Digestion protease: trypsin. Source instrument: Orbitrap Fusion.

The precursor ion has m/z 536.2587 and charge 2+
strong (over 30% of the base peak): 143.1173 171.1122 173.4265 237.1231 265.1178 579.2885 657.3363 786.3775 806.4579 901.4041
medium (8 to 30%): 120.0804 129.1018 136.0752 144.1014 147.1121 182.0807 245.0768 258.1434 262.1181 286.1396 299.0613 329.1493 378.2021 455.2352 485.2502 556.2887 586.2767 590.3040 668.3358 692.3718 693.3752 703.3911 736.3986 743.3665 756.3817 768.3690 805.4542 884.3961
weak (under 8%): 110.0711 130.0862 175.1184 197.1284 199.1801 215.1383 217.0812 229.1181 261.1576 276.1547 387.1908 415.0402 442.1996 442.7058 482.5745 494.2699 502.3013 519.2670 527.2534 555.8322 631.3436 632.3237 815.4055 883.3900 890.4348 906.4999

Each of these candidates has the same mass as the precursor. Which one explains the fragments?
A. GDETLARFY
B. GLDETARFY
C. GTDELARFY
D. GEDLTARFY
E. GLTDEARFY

B fits best. Matched b and y ions by option: 6 for A, 11 for B, 6 for C, 7 for D and 9 for E.

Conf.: almost certain, 99%
Peak assignments:
- imm(F), 120.0804
- imm(Y), 136.0752
- a2, 143.1173
- b2, 171.1122
- y1, 182.0807
- internal DE-CO, 217.0812
- internal LD, 229.1181
- internal DE, 245.0768
- a3, 258.1434
- b3, 286.1396
- y2, 329.1493
- y7-H2O++, 442.1996
- y3, 485.2502
- prec-H2O++, 527.2534
- y4, 556.2887
- y5, 657.3363
- b7, 743.3665
- y6-H2O, 768.3690
- y6, 786.3775
- y7-H2O, 883.3900
- b8, 890.4348
- y7, 901.4041
Apparently also in the isolation window: TYLIPYGSR (2+), giving y1 175.1184, b2 265.1178, b3 378.2021, y5 579.2885, y6 692.3718, y7 805.4542